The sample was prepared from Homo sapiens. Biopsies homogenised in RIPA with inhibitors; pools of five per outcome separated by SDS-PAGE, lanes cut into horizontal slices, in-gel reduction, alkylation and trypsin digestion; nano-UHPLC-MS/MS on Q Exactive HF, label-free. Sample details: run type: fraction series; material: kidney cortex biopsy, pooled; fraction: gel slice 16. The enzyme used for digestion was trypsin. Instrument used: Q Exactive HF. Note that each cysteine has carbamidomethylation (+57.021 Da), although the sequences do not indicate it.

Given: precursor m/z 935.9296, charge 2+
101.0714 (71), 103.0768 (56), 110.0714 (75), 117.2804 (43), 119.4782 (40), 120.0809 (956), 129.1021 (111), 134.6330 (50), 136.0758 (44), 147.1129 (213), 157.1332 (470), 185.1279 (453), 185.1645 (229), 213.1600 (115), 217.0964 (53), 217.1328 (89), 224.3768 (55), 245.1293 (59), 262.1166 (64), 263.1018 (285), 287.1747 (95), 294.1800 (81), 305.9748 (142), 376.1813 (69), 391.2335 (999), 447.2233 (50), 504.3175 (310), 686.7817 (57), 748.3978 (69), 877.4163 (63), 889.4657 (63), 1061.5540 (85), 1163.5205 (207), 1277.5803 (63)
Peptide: ALFDFNGNDEEDLPFK
Confidence: 99%
PTMs: none
Formula: C85H119N19O29
Calculated mass: 1869.8421 Da
Mass error: +1.4 ppm
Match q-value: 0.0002
Source protein: Adapter molecule crk (CRK, P46108)
Residues: 139-154
Order not shown by the fragments: A1-L2, F3-D4, F5-N6, G7-D12
Ion assignments: {"imm. F": 120.08, "y1-H2O": 129.10, "y1": 147.11, "a2": 157.13, "b2": 185.13, "int(PF-CO)": 217.13, "int(PF)": 245.13, "int(FN)": 262.12, "int(FD)": 263.10, "y2": 294.18, "y3": 391.23, "b4": 447.22, "y4": 504.32, "y10": 1163.52}